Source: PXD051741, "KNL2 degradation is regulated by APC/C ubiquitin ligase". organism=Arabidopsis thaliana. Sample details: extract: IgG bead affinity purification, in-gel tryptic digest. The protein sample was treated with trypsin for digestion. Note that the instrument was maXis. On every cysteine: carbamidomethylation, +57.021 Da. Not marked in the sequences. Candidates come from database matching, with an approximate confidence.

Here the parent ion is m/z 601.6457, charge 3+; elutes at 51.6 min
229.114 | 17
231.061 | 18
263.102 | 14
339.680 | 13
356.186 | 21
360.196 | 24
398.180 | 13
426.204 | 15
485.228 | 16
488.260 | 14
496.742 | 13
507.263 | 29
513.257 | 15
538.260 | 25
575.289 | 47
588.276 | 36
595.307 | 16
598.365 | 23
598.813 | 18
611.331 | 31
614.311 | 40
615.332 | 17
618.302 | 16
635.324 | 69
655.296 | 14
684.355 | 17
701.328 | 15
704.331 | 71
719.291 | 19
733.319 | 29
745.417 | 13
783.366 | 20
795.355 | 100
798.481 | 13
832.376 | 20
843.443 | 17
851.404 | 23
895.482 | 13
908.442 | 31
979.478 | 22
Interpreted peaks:
* 360.196 = y3
* 507.263 = y4
* 635.324 = y5
* 795.355 = y6
* 398.180 = y6++
* 908.442 = y7
* 979.478 = y8
* 595.307 = y10++
* 614.311 = b6
* 895.482 = b9
* 618.302 = y5-NH3
Putative peptide: TQVEGVPLALCQFQGR
Chance of being right: 0.90
Mods: only the fixed ones; Elemental formula: C78H127N23O24S; Error: +0.4 ppm; Backbone bonds with an ion: 7 of 15; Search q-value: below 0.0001; Order not fixed by the main ion series: T1-V6, P7-L8, Q14-R16